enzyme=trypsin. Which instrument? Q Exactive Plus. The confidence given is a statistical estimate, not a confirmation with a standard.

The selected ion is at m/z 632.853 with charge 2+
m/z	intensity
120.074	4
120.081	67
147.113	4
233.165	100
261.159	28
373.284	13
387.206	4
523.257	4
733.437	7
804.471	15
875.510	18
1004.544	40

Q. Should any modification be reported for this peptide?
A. Yes, modified as follows: carbamidomethylation on C7.

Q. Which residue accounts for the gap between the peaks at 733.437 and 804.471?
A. gap=71.034; residue=alanine (A); residue mass=71.037

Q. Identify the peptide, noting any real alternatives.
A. FIEAASC[Carbamidomethyl]ILLK
P(correct): 0.99

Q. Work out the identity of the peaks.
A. 120.081 [F immonium]; 147.113 [y1]; 233.165 [a2]; 261.159 [b2]; 373.284 [y3]; 387.206 [internal C[Carbamidomethyl]IL]; 733.437 [y6]; 804.471 [y7]; 875.510 [y8]; 1004.544 [y9]

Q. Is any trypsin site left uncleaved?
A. Zero missed sites.

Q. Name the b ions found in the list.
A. b2.

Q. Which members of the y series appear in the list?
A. y1, y3, y6, y7, y8 and y9.

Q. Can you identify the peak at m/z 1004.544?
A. The signal at m/z 1004.544 is annotated y9: the last 9 residues (EAASCILLK), charge 1+.